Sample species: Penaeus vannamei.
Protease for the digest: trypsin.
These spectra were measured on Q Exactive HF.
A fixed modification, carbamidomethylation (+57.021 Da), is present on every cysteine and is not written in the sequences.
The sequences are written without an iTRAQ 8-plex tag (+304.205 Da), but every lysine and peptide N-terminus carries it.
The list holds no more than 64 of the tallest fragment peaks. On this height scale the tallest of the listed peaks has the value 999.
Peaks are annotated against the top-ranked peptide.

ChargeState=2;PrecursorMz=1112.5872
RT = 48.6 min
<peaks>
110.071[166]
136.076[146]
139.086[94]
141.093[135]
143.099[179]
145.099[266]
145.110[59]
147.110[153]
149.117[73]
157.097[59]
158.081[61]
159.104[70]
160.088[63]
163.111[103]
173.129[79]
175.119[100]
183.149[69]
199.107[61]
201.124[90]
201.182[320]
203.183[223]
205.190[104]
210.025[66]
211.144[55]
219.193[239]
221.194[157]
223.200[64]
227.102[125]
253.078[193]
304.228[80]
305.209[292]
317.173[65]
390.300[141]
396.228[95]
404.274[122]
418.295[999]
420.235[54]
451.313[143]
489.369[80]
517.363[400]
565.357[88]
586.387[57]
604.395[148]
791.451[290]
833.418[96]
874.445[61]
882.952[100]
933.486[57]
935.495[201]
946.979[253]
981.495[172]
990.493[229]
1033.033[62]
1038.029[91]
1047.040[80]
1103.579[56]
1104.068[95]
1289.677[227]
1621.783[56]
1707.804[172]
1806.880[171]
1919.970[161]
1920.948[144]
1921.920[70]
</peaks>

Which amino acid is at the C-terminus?
Leucine or isoleucine, L/I.

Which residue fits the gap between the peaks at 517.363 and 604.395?
A gap of 87.032 fits serine (S), residue mass 87.032.

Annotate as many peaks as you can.
y12 (1289.677), y16 (1707.804), y17 (1806.880), b1 (418.295), b2 (517.363), b3 (604.395), b6 (935.495), b13++ (833.418), b14++ (882.952), b15++ (946.979), b16++ (990.493), b17++ (1047.040), b3-H2O (586.387), b14-NH3++ (874.445), b16-H2O++ (981.495), b17-H2O++ (1038.029), a1 (390.300), a2 (489.369), prec-H2O++ (1103.579), prec-NH3++ (1104.068), int. TV-CO (173.129), int. TV (201.124)

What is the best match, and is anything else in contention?
LVSSEDTGRDEATVQSLL, very strong, 99%

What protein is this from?
Spectrin beta chain (C7M84_024728, A0A423U089), residues 761 to 778.